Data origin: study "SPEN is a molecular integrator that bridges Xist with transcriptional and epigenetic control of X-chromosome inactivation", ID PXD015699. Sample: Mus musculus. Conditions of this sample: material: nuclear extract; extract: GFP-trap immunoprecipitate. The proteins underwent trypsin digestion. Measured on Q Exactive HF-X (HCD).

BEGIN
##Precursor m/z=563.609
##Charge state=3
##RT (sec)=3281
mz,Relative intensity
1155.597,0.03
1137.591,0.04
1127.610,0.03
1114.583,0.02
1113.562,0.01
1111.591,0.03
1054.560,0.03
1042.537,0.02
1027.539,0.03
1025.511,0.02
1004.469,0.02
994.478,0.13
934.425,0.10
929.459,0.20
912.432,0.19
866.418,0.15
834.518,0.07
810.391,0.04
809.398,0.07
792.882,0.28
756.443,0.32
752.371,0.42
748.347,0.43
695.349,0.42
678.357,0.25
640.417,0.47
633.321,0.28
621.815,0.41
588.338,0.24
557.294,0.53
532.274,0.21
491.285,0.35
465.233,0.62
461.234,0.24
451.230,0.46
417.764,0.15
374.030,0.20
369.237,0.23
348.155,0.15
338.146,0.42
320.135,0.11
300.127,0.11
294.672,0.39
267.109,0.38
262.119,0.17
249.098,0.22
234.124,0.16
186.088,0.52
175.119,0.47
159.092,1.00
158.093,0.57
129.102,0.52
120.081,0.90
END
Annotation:
- y1 +R, 175.119
- y4 +WRA, 588.338
- y4 2+, 294.672
- y7 +PED, 929.459
- y7 2+, 465.233
- y8 +L, 1042.537
- y9 2+ +A, 557.294
- y10 2+ +E, 621.815
- y11 2+ +F, 695.349
- y12 2+ +N, 752.371
- b2 +NA, 186.088
- b3 +N, 300.127
- y7-NH3, 912.432
- y8-NH3, 1025.511
- a2, 158.093
- internal NF-CO, 234.124
- internal NF, 262.119
- internal FEA, 348.155
- imm(F), 120.081
- imm(W), 159.092
Possible peptides:
- NANFEALPEDWRAR: near certain
Mods: none
Molecular formula: C74H109N23O23
Calculated monoisotopic mass: 1687.8067 Da
Cleavages seen: 8 of 13
Source protein: Formin-binding protein 4 (Fnbp4, Q6ZQ03)
Protein positions: 1008-1021
Organism: Mus musculus
Measured neutral mass: 1687.805 Da
Order not shown by the fragments: N1-A2, P8-D10, W11-A13
Further peaks fit a co-eluting peptide: MGAGMGFGLER/2 at m/z 563.26, with y6 678.357, y7 809.398, y8 866.418, y10 994.478